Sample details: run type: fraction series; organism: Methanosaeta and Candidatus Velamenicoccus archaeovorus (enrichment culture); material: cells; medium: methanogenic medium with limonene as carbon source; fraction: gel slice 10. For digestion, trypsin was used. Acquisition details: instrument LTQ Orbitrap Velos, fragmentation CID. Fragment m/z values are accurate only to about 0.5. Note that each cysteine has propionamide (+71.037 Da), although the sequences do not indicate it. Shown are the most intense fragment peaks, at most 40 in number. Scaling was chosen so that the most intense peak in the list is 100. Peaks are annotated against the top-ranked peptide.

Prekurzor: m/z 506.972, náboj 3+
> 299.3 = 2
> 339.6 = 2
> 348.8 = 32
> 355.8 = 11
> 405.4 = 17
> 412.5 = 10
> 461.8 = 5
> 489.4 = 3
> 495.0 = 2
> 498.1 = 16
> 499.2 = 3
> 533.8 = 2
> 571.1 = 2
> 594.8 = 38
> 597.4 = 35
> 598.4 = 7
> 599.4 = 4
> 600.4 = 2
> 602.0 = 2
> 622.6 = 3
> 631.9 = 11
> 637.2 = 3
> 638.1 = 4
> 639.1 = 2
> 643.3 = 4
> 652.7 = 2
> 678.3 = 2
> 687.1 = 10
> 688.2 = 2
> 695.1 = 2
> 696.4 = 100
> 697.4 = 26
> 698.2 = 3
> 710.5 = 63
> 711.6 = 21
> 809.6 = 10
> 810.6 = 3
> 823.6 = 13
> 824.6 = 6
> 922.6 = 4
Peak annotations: 696.4 is y6, 710.5 is b6, 597.4 is b5, 348.8 is y6 2+, 697.4 is y6 M+1, 711.6 is b6 M+1, 405.4 is y7 2+, 823.6 is b7, 355.8 is b6 2+, 412.5 is b7 2+, 687.1 is b12 2+, 809.6 is y7, 598.4 is b5 M+1, 824.6 is b7 M+1, 461.8 is y8 2+, 922.6 is y8, 810.6 is y7 M+1, 622.6 is b11 2+
Putative peptide: RVEIVILPSHVEK [0.99]
Mods: none
Chemical formula: C69H119N19O19
Calculated monoisotopic mass: 1517.8930 Da
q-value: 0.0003
Observed mass: 1517.894 Da
Residues the ladder does not order: R1-V5, P8-V11